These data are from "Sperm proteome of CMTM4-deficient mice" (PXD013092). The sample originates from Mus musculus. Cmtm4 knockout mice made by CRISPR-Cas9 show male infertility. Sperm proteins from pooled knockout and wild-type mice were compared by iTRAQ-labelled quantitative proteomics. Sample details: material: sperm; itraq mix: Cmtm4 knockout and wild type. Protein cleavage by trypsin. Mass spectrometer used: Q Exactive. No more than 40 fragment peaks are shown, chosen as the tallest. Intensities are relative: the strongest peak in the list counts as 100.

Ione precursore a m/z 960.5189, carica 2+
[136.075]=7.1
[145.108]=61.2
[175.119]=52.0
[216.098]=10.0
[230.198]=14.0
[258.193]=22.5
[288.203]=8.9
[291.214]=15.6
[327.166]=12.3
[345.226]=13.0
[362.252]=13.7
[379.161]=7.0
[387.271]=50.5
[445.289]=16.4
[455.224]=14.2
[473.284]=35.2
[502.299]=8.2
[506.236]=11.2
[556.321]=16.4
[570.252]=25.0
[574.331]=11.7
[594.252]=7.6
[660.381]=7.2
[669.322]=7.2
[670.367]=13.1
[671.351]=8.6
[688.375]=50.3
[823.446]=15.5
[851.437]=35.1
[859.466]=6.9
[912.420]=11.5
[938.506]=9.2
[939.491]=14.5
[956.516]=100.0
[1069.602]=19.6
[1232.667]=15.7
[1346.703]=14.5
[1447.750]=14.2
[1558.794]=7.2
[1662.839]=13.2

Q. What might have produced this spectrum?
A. [+144.1021]-ISQTNYIPTQQDVLR, probability 0.99

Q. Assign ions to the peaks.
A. 136.075 (immonium Y), 145.108 (tag ion), 175.119 (y1), 216.098 (SQ internal), 230.198 (a1), 258.193 (b1), 288.203 (y2), 327.166 (PTQ internal), 345.226 (b2), 379.161 (TNY internal), 387.271 (y3), 445.289 (a3), 455.224 (PTQQ internal), 473.284 (b3), 502.299 (y4), 556.321 (b4-H2O), 570.252 (PTQQD internal), 574.331 (b4), 660.381 (a5), 669.322 (PTQQDV internal), 670.367 (b5-H2O), 671.351 (b5-NH3), 688.375 (b5), 823.446 (a6), 851.437 (b6), 859.466 (y7), 938.506 (y8-H2O), 939.491 (y8-NH3), 956.516 (y8), 1069.602 (y9), 1232.667 (y10), 1346.703 (y11), 1447.750 (y12), 1558.794 (y13-NH3), 1662.839 (y14)

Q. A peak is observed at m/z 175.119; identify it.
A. m/z: 175.119 | Ion: y1 | Description: the last residue (R), charge 1+

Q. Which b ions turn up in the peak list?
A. b1, b2, b3, b4, b5 and b6.

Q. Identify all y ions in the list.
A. y1, y2, y3, y4, y7, y8, y9, y10, y11, y12 and y14.